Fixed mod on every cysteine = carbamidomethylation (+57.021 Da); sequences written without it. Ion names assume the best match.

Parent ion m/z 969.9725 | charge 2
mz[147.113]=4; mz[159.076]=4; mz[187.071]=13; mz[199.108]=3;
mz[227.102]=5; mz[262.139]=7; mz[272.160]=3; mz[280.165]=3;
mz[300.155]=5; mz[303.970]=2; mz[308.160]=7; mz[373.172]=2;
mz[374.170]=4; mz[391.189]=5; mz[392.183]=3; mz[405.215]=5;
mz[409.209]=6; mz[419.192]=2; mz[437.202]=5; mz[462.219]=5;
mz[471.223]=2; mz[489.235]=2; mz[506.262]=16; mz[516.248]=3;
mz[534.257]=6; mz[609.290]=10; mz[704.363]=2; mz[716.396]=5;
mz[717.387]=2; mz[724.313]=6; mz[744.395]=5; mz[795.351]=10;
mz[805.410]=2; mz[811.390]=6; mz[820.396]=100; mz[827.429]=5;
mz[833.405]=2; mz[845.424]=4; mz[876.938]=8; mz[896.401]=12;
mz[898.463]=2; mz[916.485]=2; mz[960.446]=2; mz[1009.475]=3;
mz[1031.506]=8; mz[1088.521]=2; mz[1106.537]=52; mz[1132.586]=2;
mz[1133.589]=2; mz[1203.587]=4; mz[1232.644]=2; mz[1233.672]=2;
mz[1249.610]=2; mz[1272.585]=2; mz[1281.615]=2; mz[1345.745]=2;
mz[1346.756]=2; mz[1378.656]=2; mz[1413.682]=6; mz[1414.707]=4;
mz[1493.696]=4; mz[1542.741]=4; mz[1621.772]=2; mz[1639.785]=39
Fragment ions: 147.113 is y1 +K | 262.139 is y2 +D | 462.219 is y4 +AE | 609.290 is y5 +F | 724.313 is y6 +D | 795.351 is y7 +A | 896.401 is y8 +T | 1009.475 is y9 +L | 1106.537 is y10 +P | 1203.587 is y11 +P | 1413.682 is y13 +N[Ammonia-loss]L | 1542.741 is y14 +E | 1639.785 is y15 +P | 820.396 is y15^2 | 876.938 is y16^2 +I | 187.071 is b2 +DA | 300.155 is b3 +I | 833.405 is b8 | 373.172 is y3-H2O | 1088.521 is y10-H2O | 1621.772 is y15-H2O | 811.390 is y15-H2O^2 | 159.076 is a2 | 272.160 is a3 | 805.410 is a8 | 199.108 is internal-PE-CO | 227.102 is internal-PE | 308.160 is internal-N[Ammonia-loss]LP | 405.215 is internal-N[Ammonia-loss]LPP | 437.202 is internal-IPEN[Ammonia-loss] | 534.257 is internal-PEN[Ammonia-loss]LP
Match: DAIPEN[Ammonia-loss]LPPLTADFAEDK
Chance of being right: 0.70
Observed mass: 1937.930 Da

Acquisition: Origin (species): Bos taurus. Sample conditions: material: testes parenchyma. The digestion used trypsin. The instrument in this experiment was Q Exactive; ions were fragmented by HCD.